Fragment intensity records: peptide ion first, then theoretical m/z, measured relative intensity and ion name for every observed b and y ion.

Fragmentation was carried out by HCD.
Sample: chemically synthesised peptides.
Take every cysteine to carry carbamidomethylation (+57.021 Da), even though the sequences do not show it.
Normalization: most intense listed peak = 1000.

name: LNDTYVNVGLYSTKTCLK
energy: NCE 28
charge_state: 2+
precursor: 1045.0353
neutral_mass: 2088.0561
productMz: [1482.798, 1383.730, 1269.687, 1170.619, 1113.597, 1000.513, 988.493, 931.472, 919.452, 873.958, 837.450, 823.435, 820.384, 750.418, 741.903, 706.341, 649.370, 607.272, 521.275, 444.209, 420.228, 343.161, 260.197, 228.134]
h: [250, 542, 250, 1000, 125, 333, 83, 167, 250, 208, 292, 125, 83, 83, 83, 125, 83, 208, 167, 167, 83, 125, 42, 83]
ion: ["y13", "y12", "y11", "y10", "y9", "y8", "y17^2+", "y16^2+", "b8", "y15^2+", "y7", "y14^2+", "b7", "y6", "y13^2+", "b6", "y5", "b5", "y4", "b4", "y3", "b3", "y2", "b2"]

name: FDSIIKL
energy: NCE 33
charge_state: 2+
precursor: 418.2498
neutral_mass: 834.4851
productMz: [688.424, 573.397, 486.365, 463.219, 373.281, 350.135, 263.103, 260.197, 132.102]
h: [300, 360, 40, 30, 360, 200, 460, 1000, 110]
ion: ["y6", "y5", "y4", "b4", "y3", "b3", "b2", "y2", "y1"]

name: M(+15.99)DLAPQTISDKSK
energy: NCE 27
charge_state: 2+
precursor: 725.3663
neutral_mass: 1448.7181
productMz: [1302.690, 1187.663, 1074.579, 1003.542, 906.489, 886.434, 778.430, 773.350, 677.383, 672.302, 594.335, 564.299, 537.793, 502.275, 447.191, 376.154, 362.240, 263.070, 234.145]
h: [10, 50, 240, 1000, 10, 20, 50, 10, 40, 10, 90, 100, 30, 130, 300, 480, 40, 190, 40]
ion: ["y12", "y11", "y10", "y9", "y8", "b8", "y7", "b7", "y6", "b6", "y11^2+", "y5", "y10^2+", "y9^2+", "b4", "b3", "y3", "b2", "y2"]

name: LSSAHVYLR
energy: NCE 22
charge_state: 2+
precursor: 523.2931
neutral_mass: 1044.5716
productMz: [932.495, 871.467, 845.463, 758.431, 687.394, 595.320, 550.335, 496.251, 466.751, 451.266, 423.235, 379.719, 359.193, 344.200, 288.203, 288.155, 201.123, 175.119]
h: [160, 110, 440, 140, 510, 240, 380, 260, 960, 330, 1000, 180, 90, 330, 60, 40, 270, 140]
ion: ["y8", "b8", "y7", "y6", "y5", "b6", "y4", "b5", "y8^2+", "y3", "y7^2+", "y6^2+", "b4", "y5^2+", "y2", "b3", "b2", "y1"]

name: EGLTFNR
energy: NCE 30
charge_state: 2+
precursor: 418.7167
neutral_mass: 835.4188
productMz: [707.383, 650.362, 537.278, 436.230, 401.203, 289.162, 269.143, 187.071, 175.119]
h: [100, 140, 1000, 850, 50, 450, 60, 110, 170]
ion: ["y6", "y5", "y4", "y3", "b4", "y2", "y4^2+", "b2", "y1"]

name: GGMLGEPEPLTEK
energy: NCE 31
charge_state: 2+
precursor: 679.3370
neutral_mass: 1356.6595
productMz: [1112.583, 999.499, 981.471, 942.478, 813.435, 716.383, 587.340, 545.239, 490.287, 416.196, 407.221, 377.203, 359.175, 276.155, 246.091, 147.113]
h: [100, 590, 40, 80, 1000, 30, 760, 40, 20, 30, 60, 150, 50, 30, 420, 30]
ion: ["y10", "y9", "b10", "y8", "y7", "y6", "y5", "b6", "y4", "b5", "y7^2+", "y3", "b4", "y2", "b3", "y1"]

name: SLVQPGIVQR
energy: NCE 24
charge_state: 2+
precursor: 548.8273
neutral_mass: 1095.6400
productMz: [896.531, 797.463, 669.404, 572.352, 448.769, 428.250, 402.246, 399.235, 335.206, 303.178, 300.192, 201.123, 175.119]
h: [100, 230, 1000, 40, 70, 120, 60, 80, 80, 30, 210, 290, 40]
ion: ["y8", "y7", "y6", "y5", "y8^2+", "b4", "y3", "y7^2+", "y6^2+", "y2", "b3", "b2", "y1"]

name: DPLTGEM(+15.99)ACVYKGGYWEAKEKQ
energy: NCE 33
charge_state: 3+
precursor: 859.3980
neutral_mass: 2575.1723
productMz: [1486.733, 1323.669, 1195.574, 1182.554, 1138.553, 1126.012, 1075.488, 982.456, 918.468, 908.938, 873.419, 831.355, 793.404, 760.318, 743.870, 732.389, 662.338, 613.283, 603.346, 532.309, 484.240, 427.219, 404.214, 326.171, 275.171, 213.087, 147.076]
h: [60, 80, 230, 40, 50, 190, 180, 90, 110, 50, 100, 40, 40, 20, 60, 120, 80, 60, 280, 200, 30, 300, 210, 590, 500, 1000, 390]
ion: ["y12", "y11", "y10", "y20^2+", "y9", "y19^2+", "y18^2+", "y16^2+", "y7", "y15^2+", "y14^2+", "b8", "y13^2+", "b7", "y12^2+", "y6", "y11^2+", "b6", "y5", "y4", "b5", "b4", "y3", "b3", "y2", "b2", "y1"]